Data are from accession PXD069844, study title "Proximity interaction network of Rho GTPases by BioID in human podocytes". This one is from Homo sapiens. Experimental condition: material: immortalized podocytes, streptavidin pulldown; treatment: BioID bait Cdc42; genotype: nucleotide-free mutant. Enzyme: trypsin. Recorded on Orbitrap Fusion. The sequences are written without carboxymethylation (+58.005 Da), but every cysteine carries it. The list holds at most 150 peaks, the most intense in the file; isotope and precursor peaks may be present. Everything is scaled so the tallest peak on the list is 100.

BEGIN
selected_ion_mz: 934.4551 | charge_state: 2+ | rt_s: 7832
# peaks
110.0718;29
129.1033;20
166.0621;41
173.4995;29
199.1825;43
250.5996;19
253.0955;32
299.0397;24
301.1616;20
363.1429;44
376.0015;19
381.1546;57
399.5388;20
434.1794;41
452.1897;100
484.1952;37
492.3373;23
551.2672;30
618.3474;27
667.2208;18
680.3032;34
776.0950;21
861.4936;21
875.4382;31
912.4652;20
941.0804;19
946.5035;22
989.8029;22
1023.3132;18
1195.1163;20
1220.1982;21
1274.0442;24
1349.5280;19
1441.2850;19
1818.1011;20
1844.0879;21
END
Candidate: (fo)-HSQAVEELAEQLEQTK, probability 90%
Calculated monoisotopic mass: 1866.8959 Da | Intensity explained: 49% | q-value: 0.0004 | Source protein: Myosin-9 (MYH9, P35579) | Residues: 1194-1209 | Protein's organism: Homo sapiens
Identified fragments: [(110.07, "H immonium"), (129.10, "y1-H2O"), (166.06, "b1"), (253.10, "b2"), (363.14, "b3-H2O"), (381.15, "b3"), (434.18, "b4-H2O"), (452.19, "b4"), (551.27, "b5"), (618.35, "y5"), (680.30, "b6"), (875.44, "y7"), (946.50, "y8")]